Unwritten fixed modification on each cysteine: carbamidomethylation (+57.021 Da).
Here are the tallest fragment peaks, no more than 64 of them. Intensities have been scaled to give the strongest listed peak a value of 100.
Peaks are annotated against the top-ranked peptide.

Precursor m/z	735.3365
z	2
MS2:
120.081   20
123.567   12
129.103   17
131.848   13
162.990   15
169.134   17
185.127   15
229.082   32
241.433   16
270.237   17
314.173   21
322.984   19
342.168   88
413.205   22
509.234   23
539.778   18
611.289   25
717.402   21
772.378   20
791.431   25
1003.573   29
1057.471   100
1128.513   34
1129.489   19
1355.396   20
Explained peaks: y_5 = 611.289 | y_9 = 1057.471 | y_10 = 1128.513 | b_2 = 229.082 | b_3 = 342.168 | b_4 = 413.205 | y_1-H2O = 129.103 | a_3 = 314.173 | Imm-F = 120.081
Peptide: [+27.9949]-EALASDLMGMFEK - 0.40
Neutral mass: 1468.658 Da

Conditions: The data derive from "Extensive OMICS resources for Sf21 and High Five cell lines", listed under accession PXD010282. The study covers Spodoptera frugiperda and Trichoplusia ni. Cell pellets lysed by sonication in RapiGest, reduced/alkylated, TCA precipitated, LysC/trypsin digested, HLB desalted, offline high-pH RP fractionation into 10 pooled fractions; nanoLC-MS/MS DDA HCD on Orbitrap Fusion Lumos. Recorded for this sample: strain: High Five; material: cells; extract: tryptic peptides, high pH reversed-phase prefractionated; method: MaxQuant Andromeda peak list, HCD FTMS. Peptides were generated by digestion with trypsin. The peak lists were processed by MaxQuant, which moves fragments of known charge to their 1+ m/z.